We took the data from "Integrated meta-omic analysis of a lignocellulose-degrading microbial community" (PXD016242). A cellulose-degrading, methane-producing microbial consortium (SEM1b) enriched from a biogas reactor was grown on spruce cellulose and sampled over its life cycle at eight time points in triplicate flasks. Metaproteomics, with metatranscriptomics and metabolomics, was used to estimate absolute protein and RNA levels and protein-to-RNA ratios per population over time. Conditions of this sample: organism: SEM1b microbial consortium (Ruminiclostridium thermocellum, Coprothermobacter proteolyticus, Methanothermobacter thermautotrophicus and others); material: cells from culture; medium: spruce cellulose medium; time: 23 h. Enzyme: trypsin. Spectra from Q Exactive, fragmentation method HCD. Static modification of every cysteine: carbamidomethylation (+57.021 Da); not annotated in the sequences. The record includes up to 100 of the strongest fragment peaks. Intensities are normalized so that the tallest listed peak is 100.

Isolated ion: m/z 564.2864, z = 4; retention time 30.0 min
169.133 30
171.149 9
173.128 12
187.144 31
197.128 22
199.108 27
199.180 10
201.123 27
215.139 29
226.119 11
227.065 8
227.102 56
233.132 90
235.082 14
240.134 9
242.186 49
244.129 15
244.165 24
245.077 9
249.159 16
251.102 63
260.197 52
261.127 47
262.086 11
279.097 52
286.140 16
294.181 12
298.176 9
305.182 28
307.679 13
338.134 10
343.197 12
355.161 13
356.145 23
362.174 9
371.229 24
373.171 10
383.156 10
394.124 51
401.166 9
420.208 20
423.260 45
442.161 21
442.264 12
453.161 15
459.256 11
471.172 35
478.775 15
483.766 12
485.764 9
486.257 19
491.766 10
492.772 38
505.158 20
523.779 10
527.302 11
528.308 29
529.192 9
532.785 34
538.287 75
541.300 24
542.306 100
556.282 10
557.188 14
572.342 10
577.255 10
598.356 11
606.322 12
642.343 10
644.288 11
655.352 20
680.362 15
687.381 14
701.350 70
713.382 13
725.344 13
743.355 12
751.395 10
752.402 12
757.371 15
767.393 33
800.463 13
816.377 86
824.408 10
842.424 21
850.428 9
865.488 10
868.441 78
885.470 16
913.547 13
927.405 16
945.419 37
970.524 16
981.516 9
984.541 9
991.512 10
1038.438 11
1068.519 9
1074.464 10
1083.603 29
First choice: IKEN[Deamidated]GVDKVVPEEDYDYIK [98%]
PTMs: deamidation on N4
Intensity explained: 45%
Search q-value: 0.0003
Observed mass: 2253.116 Da
Order not shown by the fragments: I1-K2, G5-V6, I18-K19
Interpreted peaks: 260.197 y2 +IK, 423.260 y3 +Y, 538.287 y4 +D, 701.350 y5 +Y, 816.377 y6 +D, 945.419 y7 +E, 1074.464 y8 +E, 242.186 b2 +IK, 371.229 b3 +E, 486.257 b4 +N[Deamidated], 642.343 b6 +GV, 757.371 b7 +D, 885.470 b8 +K, 984.541 b9 +V, 492.772 b9 2+, 1083.603 b10 +V, 542.306 b10 2+, 655.352 b12 2+ +PE, 927.405 y7-H2O, 577.255 y9-H2O 2+, 868.441 b8-NH3, 483.766 b9-H2O 2+, 338.134 int. PEE-H2O, 343.197 int. VDK, 355.161 int. KEN[Deamidated]-H2O, 356.145 int. PEE, 373.171 int. KEN[Deamidated], 394.124 int. DYD, 401.166 int. EN[Deamidated]GV, 442.161 int. YDY, 442.264 int. VDKV, 471.172 int. PEED, 557.188 int. DYDY